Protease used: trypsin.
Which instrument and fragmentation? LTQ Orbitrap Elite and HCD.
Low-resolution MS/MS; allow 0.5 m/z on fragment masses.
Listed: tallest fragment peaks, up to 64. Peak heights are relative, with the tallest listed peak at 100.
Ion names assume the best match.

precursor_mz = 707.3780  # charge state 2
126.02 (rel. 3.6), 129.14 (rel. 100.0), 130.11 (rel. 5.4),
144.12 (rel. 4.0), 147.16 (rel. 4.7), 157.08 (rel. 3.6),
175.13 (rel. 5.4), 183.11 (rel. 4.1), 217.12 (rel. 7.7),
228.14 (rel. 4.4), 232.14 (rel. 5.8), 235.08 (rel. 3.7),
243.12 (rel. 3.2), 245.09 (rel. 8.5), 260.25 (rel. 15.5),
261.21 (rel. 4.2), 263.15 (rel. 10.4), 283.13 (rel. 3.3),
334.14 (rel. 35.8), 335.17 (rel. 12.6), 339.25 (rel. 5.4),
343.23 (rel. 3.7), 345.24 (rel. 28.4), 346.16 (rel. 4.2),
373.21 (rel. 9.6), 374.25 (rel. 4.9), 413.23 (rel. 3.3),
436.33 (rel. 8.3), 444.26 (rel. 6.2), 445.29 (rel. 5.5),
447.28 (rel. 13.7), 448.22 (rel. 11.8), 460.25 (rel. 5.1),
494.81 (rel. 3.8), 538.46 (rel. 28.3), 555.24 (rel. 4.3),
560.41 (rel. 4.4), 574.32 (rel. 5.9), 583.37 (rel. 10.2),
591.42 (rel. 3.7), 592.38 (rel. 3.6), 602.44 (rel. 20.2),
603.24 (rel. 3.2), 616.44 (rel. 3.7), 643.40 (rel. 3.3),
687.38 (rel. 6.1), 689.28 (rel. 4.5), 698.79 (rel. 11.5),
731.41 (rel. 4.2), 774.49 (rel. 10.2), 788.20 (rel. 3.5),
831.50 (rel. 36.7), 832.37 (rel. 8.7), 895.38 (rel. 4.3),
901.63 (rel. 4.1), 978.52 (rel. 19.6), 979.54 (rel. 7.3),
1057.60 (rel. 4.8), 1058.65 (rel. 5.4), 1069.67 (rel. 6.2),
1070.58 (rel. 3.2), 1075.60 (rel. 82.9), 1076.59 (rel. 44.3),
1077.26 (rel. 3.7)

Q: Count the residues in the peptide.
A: It has 13 residues.

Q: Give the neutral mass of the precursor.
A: 1412.741 Da, the result of (m/z minus 1.00728) times 2.

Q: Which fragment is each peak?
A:
y1	175.13
y2	232.14
y3	345.24
y4	460.25
y5	574.32
y6	687.38
y7	774.49
y8	831.50
y9	978.52
y10	1075.60
y10 2+	538.46
y11 2+	602.44
b3	339.25
b4	436.33
b5	583.37
b10	1069.67
y1-H2O	157.08
y10-H2O	1057.60
y10-NH3	1058.65
a2	183.11
y8 isotope	832.37
y9 isotope	979.54
b10 isotope	1070.58
y10 isotope	1076.59

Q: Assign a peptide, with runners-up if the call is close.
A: [Gln->pyro-Glu]-QVKPFGSINDIGR
Match probability: 99%

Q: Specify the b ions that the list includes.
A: b3, b4, b5 and b10.

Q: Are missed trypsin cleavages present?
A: There are none.

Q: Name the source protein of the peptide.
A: Methionine aminopeptidase (map, B8I1L6, Ruminiclostridium cellulolyticum), residues 159 to 171.